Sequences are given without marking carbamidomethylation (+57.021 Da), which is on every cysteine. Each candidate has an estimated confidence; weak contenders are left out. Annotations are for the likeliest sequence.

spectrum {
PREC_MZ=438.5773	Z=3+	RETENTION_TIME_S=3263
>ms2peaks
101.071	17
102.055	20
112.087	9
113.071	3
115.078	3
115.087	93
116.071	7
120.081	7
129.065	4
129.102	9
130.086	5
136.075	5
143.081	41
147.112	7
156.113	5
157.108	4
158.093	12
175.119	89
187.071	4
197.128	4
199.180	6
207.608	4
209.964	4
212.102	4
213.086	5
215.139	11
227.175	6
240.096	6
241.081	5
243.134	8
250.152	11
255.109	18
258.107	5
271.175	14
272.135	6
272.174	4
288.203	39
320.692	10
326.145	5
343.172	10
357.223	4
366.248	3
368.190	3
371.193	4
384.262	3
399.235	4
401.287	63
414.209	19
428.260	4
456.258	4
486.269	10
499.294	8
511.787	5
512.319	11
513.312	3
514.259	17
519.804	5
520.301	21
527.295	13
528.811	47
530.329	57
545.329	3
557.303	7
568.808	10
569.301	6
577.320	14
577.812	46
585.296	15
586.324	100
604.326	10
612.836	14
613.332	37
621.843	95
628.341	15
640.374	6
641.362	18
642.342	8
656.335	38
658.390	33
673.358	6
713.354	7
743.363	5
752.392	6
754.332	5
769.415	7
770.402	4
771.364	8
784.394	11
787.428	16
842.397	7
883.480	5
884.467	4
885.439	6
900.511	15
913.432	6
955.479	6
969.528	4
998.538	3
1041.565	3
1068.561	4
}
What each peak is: y1 +R at 175.12, y2 +L at 288.20, y3 +L at 401.29, y4 +E at 530.33, y5 +Q at 658.39, y6 +E at 787.43, y7 +L at 900.51, y8 2+ +R at 528.81, y9 2+ +D at 586.32, y10 2+ +A at 621.84, b2 +AA at 143.08, b3 +D at 258.11, b4 +R at 414.21, b4 2+ at 207.61, b5 +L at 527.30, b6 +E at 656.34, b7 +Q at 784.39, b8 +E at 913.43, y1-H2O at 157.11, y1-NH3 at 158.09, y2-NH3 at 271.18, y3-NH3 at 384.26, y4-H2O at 512.32, y5-H2O at 640.37, y5-NH3 at 641.36, y5-H2O 2+ at 320.69, y6-H2O at 769.42, y6-NH3 at 770.40, y7-NH3 at 883.48, y8-H2O 2+ at 519.80, y8-NH3 2+ at 520.30, y9-H2O 2+ at 577.32, y9-NH3 2+ at 577.81, y10-H2O 2+ at 612.84, y10-NH3 2+ at 613.33, b3-H2O at 240.10, a2 at 115.09, a5 at 499.29, a6 at 628.34, a8 at 885.44, internal-AD at 187.07, internal-LL-CO at 199.18, internal-LE-CO at 215.14, internal-LL at 227.18, internal-LE at 243.13, internal-DR at 272.14, internal-ADR at 343.17, internal-LEQ at 371.19, internal-RLE at 399.24, internal-ADRL at 456.26, internal-DRLE at 514.26, immonium Q at 101.07, immonium E at 102.06, immonium R-NH3 at 112.09
Peptide matches:
1) AADRLEQELLR [99%]
Mods: none
Elemental formula: C55H96N18O19
Precursor mass error: +0.1 ppm
Matched intensity: 81%
Bonds covered: 10 of 10
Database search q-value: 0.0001
Protein match: Coiled-coil domain-containing protein 137 (CCDC137, Q6PK04)
Position in protein: 183-193
Protein's organism: Homo sapiens
Neutral mass: 1312.710 Da
Order not fixed by the main ion series: none

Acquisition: The sample comes from Homo sapiens. Recorded for this sample: strain: VCaP; material: prostate cancer cell line. The digest was prepared with trypsin. Acquisition details: instrument Q Exactive Plus, fragmentation HCD.